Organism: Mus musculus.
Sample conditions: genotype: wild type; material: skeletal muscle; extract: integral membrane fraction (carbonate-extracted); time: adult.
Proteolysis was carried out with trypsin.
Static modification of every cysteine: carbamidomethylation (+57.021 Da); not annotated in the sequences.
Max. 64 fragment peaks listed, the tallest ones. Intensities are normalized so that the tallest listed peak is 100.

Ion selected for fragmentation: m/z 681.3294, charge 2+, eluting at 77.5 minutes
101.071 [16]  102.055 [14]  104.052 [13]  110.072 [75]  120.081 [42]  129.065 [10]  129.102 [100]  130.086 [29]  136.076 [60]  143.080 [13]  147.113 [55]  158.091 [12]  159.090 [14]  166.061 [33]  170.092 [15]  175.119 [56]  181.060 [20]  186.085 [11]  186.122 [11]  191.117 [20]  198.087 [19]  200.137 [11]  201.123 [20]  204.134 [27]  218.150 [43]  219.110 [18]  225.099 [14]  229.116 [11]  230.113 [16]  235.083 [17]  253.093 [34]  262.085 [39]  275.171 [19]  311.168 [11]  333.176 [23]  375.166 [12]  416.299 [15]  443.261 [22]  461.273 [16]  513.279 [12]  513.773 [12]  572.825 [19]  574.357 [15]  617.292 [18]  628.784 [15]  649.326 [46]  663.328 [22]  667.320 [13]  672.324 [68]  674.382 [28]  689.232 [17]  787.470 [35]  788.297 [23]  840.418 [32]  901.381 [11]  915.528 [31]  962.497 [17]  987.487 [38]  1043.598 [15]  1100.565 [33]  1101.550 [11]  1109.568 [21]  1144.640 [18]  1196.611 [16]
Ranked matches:
- [Formyl]-HSFCEVLKDAK, probability 80%
Observed mass: 1360.644 Da
Marked peaks: 147.113 = y1, 218.150 = y2, 333.176 = y3, 461.273 = y4, 574.357 = y5, 962.497 = y8, 1109.568 = y9, 1196.611 = y10, 166.061 = b1, 253.093 = b2, 689.232 = b5, 788.297 = b6, 901.381 = b7, 129.102 = y1-H2O, 130.086 = y1-NH3, 200.137 = y2-H2O, 201.123 = y2-NH3, 443.261 = y4-H2O, 235.083 = b2-H2O, 225.099 = a2, 672.324 = parent-H2O(2+), 102.055 = Imm-E, 110.072 = Imm-H, 120.081 = Imm-F